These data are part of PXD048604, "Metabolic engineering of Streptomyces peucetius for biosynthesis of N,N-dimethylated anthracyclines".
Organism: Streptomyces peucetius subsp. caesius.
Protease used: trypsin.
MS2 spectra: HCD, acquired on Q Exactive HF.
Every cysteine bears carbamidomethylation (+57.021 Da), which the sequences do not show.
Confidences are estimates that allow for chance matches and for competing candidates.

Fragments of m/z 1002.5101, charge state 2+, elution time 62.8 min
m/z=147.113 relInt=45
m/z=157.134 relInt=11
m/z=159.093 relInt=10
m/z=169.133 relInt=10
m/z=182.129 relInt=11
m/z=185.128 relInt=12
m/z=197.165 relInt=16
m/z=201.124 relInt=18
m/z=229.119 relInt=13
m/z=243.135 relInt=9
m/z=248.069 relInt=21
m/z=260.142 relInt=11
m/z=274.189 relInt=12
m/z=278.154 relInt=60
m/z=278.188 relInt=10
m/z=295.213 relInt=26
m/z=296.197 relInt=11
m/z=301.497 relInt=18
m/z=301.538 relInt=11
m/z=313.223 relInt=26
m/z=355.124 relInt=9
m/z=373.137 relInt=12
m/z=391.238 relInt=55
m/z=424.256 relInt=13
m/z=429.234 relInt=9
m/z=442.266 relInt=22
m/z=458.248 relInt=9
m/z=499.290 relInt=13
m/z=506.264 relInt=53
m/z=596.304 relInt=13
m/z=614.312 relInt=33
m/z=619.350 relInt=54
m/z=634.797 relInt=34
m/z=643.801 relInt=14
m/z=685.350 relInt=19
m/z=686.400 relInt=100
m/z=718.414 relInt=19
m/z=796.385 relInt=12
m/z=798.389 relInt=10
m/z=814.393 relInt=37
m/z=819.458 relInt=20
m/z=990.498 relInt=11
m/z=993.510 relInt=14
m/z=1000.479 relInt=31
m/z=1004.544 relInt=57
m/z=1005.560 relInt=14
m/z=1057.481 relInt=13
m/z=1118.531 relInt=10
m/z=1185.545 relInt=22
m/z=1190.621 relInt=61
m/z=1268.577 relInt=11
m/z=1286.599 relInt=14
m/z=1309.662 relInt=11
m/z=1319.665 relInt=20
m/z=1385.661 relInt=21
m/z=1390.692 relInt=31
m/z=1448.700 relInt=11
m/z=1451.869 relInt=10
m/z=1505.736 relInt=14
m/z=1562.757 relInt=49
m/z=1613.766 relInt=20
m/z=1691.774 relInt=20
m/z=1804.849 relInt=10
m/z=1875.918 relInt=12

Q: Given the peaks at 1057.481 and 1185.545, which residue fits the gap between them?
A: It works out to 128.064, which fits glutamine (Q) (residue mass 128.059).

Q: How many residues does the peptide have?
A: Residue count: 18.

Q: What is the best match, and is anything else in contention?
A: KALEGDAEWGQTVLDLMK (prob. 99%)

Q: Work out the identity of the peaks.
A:
  147.113 y1 +K
  278.154 y2 +M
  391.238 y3 +L
  506.264 y4 +D
  619.350 y5 +L
  718.414 y6 +V
  819.458 y7 +T
  1004.544 y9 +GQ
  1190.621 y10 +W
  1319.665 y11 +E
  1390.692 y12 +A
  1505.736 y13 +D
  1562.757 y14 +G
  1691.774 y15 +E
  1804.849 y16 +L
  1875.918 y17 +A
  313.223 b3 +KAL
  442.266 b4 +E
  499.290 b5 +G
  614.312 b6 +D
  685.350 b7 +A
  814.393 b8 +E
  1000.479 b9 +W
  1057.481 b10 +G
  1185.545 b11 +Q
  1286.599 b12 +T
  643.801 b12^2
  1385.661 b13 +V
  1613.766 b15 +LD
  260.142 y2-H2O
  182.129 b2-H2O
  295.213 b3-H2O
  296.197 b3-NH3
  424.256 b4-H2O
  596.304 b6-H2O
  796.385 b8-H2O
  1268.577 b12-H2O
  634.797 b12-H2O^2
  798.389 b15-H2O^2
  993.510 parent-H2O^2
  157.134 int AL-CO
  185.128 int AL
  201.124 int TV
  229.119 int LD
  243.135 int LE
  373.137 int EGDA
  429.234 int TVLD
  159.093 imm(W)

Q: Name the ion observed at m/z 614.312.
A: At m/z 614.312: b6, corresponding to the first 6 residues (KALEGD), charge 1+.